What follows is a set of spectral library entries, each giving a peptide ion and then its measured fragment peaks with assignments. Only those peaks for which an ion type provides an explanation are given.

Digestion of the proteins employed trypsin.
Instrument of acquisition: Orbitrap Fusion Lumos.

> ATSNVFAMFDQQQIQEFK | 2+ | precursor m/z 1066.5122
173.091 76 b2+
242.114 55 b3-H2O+
294.181 81 y2+
301.151 67 internal SNV
303.131 42 internal TSN
356.156 70 b4-H2O+
374.167 62 b4+
445.242 39 a5+
473.233 82 b5+
500.209 39 internal DQQQ
533.271 45 y4-H2O+
534.258 79 y4-NH3+
551.281 92 y4+
664.364 100 y5+
775.405 44 y6-NH3+
792.422 53 y6+
980.462 95 y16++
1310.637 55 y10+
Match confidence: near certain, 99%

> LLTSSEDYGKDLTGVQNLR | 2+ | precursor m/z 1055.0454
175.118 26 y1+
186.123 11 internal GK
199.180 51 a2+
215.139 7 internal LT
227.175 45 b2+
288.203 10 y2+
310.213 11 b3-H2O+
328.221 12 b3+
332.108 10 internal SED
402.246 10 y3+
419.142 10 internal SSED
530.303 29 y4+
686.393 49 y6+
746.359 8 b7+
787.439 49 y7+
891.434 15 y16++
900.524 98 y8+
941.957 23 y17++
998.530 14 y9-NH3+
1015.551 90 y9+
1046.030 13 precursor-H2O++
1143.640 25 y10+
1200.667 100 y11+
1363.730 64 y12+
1461.738 9 y13-NH3+
1478.755 44 y13+
1607.792 18 y14+
1694.819 17 y15+
1781.871 15 y16+
1782.862 21 y16+ iso1
1864.888 8 y17-H2O+
1882.924 20 y17+
Match confidence: near certain, 99%